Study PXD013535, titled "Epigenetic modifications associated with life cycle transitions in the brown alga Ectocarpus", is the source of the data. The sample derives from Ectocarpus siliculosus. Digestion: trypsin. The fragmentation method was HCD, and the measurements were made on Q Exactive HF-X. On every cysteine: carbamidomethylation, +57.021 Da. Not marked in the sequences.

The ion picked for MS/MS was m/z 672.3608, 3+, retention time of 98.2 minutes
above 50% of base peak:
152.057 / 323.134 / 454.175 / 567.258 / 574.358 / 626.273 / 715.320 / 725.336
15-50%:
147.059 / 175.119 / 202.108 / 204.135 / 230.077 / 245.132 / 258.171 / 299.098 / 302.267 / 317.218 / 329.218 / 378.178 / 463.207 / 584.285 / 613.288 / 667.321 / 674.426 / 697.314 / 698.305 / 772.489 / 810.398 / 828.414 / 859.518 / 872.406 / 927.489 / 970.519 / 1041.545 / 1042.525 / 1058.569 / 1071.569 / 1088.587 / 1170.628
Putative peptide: QPGGMLMLVDNSVVGSIIGK
Probability: 0.99
Matched intensity: 56% | Cleavages seen: 10 of 19 | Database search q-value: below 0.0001 | Protein: K Homology domain-containing protein (Esi_0037_0044, D8LLL1) | Residues: 569-588 | Organism: Ectocarpus siliculosus | Observed mass: 2014.061 Da | Residues whose order the peaks leave open: Q1-L6, G15-I17, G19-K20
Fragment ions:
204.135,y2
317.218,y3
574.358,y6
772.489,y8
859.518,y9
1088.587,y11
584.285,b6
715.320,b7
828.414,b8
927.489,b9
1042.525,b10
1071.569,y11-NH3
1170.628,y12-NH3
323.134,b4-NH3
454.175,b5-NH3
567.258,b6-NH3
697.314,b7-H2O
698.305,b7-NH3
810.398,b8-H2O
230.077,int DN
245.132,int ML